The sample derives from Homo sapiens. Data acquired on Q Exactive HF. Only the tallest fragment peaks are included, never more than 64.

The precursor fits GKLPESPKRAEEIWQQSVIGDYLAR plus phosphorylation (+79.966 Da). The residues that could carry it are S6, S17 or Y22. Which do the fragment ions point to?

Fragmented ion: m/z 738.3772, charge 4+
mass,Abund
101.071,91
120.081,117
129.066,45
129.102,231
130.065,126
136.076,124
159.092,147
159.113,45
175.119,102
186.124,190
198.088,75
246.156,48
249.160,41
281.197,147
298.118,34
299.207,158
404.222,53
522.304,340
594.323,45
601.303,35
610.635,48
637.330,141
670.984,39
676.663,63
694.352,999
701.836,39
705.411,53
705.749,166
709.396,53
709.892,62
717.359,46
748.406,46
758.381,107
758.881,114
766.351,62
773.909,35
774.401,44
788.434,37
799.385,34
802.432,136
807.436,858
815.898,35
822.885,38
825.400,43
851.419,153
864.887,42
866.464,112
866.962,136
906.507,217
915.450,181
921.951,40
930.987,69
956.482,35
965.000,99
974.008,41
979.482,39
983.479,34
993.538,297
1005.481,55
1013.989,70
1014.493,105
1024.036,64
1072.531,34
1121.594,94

The position is S6, as in GKLPES(+79.97)PKRAEEIWQQSVIGDYLAR. The ion evidence from b14 2+ at 851.419, b15 2+ at 915.450 and y9 at 993.538 matches a modified S6 and not a modification on S17. When tested against y4 at 522.304, y6 at 694.352 and y7 at 807.436, the placement at S6 holds and the placement at Y22 does not.

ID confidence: very strong
Annotated peaks:
immonium Q	101.071
immonium Y	136.076
immonium W	159.092
y1	175.119
b2	186.124
y2	246.156
b3-H2O	281.197
b3	299.207
y7 2+	404.222
y4	522.304
b6-H3PO4	594.323
b15 3+	610.635
y5	637.330
y6	694.352
b12 2+	701.836
b13-H3PO4 2+	709.396
b13-H3PO4 2+ isotope	709.892
b13 2+	758.381
b13 2+ isotope	758.881
b14-H3PO4 2+	802.432
y7	807.436
b14 2+	851.419
b15-H3PO4 2+	866.464
b15-H3PO4 2+ isotope	866.962
y8	906.507
b15 2+	915.450
b17-H3PO4 2+	974.008
b16 2+	979.482
y9	993.538
b17-H2O 2+	1013.989
b17-H2O 2+ isotope	1014.493
b18 2+	1072.531
y10	1121.594